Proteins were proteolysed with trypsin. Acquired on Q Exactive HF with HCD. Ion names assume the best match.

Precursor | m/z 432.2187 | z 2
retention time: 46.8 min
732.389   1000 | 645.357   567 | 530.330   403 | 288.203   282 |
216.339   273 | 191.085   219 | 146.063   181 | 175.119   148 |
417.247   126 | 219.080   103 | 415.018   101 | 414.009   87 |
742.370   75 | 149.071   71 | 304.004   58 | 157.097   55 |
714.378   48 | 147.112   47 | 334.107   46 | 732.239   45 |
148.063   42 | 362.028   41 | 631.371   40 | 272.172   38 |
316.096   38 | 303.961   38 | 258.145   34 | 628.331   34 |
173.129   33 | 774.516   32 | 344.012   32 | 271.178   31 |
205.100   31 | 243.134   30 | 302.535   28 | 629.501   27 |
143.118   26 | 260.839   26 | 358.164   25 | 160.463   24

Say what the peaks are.
175.119 = y1 +R, 288.203 = y2 +L, 530.330 = y4 +EL, 645.357 = y5 +D, 219.080 = b2 +AM(+15.99), 334.107 = b3 +D, 271.178 = y2-NH3, 628.331 = y5-NH3, 316.096 = b3-H2O, 191.085 = a2, 243.134 = internal-EL, 358.164 = internal-DEL

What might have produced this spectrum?
AM(+15.99)DELLR - probable

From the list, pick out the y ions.
y1, y2, y4 and y5.